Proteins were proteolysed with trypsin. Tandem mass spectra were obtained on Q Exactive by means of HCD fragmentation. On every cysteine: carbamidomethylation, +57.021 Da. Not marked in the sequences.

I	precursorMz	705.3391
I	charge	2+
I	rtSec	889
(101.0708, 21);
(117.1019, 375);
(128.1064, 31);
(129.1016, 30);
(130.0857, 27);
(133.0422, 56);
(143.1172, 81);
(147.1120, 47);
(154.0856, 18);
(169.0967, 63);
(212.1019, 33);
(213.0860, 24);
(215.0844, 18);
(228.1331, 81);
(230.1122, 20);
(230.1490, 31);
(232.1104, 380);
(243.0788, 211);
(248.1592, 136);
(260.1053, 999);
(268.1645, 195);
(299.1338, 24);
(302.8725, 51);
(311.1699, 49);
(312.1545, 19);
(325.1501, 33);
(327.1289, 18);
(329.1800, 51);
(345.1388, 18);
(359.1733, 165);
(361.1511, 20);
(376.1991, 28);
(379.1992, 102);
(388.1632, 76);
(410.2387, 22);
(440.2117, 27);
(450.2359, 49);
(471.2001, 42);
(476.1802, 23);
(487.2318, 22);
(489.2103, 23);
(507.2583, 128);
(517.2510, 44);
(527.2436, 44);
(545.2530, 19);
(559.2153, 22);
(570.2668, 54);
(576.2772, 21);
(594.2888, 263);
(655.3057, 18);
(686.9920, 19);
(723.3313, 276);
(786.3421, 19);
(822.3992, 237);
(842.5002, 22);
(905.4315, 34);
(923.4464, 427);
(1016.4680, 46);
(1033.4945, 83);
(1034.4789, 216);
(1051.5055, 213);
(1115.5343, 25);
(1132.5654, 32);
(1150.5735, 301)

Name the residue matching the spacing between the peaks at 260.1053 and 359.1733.
gap=99.0680; residue=valine (V); residue mass=99.0684

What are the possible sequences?
VCVQTVESGAMTK, probability 0.99

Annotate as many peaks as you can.
101.0708 is imm Q, 129.1016 is y1-H2O, 130.0857 is y1-NH3, 133.0422 is imm C(cam), 147.1120 is y1, 212.1019 is internal QT-H2O, 228.1331 is internal VQ, 230.1122 is internal QT, 230.1490 is y2-H2O, 232.1104 is a2, 248.1592 is y2, 260.1053 is b2, 311.1699 is internal VQT-H2O, 329.1800 is internal VQT, 345.1388 is internal ESGA, 359.1733 is b3, 361.1511 is internal GAMT, 379.1992 is y3, 388.1632 is internal CVQ, 450.2359 is y4, 487.2318 is b4, 489.2103 is internal CVQT, 507.2583 is y5, 517.2510 is y10-H2O²⁺, 570.2668 is b5-H2O, 576.2772 is y6-H2O, 594.2888 is y6, 723.3313 is y7, 822.3992 is y8, 905.4315 is y9-H2O, 923.4464 is y9, 1033.4945 is y10-H2O, 1034.4789 is y10-NH3, 1051.5055 is y10, 1132.5654 is y11-H2O, 1150.5735 is y11

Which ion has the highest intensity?
The ion at m/z 260.1053 is b2, corresponding to the first 2 residues (VC), charge 1+.